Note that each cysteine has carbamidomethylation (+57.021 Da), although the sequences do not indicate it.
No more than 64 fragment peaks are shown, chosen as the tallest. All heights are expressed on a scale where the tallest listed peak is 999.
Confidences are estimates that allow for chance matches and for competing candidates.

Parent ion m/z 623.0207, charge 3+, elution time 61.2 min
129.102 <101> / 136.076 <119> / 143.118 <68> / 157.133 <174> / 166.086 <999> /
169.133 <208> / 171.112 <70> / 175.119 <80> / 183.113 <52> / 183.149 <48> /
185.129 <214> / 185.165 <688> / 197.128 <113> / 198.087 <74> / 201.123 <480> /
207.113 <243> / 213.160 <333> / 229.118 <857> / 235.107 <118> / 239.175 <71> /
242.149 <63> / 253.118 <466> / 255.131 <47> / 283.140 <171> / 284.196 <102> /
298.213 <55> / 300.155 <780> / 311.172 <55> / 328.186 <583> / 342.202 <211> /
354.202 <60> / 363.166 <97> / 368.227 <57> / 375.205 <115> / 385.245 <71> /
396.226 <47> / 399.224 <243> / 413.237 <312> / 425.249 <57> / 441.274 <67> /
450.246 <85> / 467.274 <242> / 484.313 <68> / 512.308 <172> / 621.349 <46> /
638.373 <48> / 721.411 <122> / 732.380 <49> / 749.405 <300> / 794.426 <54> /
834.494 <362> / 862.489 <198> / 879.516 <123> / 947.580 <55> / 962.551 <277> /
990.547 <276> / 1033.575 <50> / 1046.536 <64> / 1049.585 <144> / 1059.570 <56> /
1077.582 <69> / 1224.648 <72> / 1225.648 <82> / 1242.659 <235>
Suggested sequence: VLDLAIPVNRPGQLQSF 35% / VLDLAIPVNRPGQIQSF 30% / VLDLALPVNRPGQLQSF 30%
The I/L forms fit the peaks equally well.
Assigned peaks (top candidate): 166.09 [y1], 253.12 [y2], 1046.54 [y9], 1242.66 [y11], 213.16 [b2], 328.19 [b3], 441.27 [b4], 512.31 [b5], 235.11 [y2-H2O], 363.17 [y3-H2O], 1224.65 [y11-H2O], 185.17 [a2], 484.31 [a5], 283.14 [internal-PGQ], 298.21 [internal-LAI], 300.16 [internal-DLA], 311.17 [internal-PVN], 342.20 [internal-LDL], 396.23 [internal-PGQL], 413.24 [internal-LDLA], 467.27 [internal-PVNR], 621.35 [internal-PVNRPG], 1225.65 [y11-H2O M+1]

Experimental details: Protease for the digest: trypsin. Acquired with HCD fragmentation.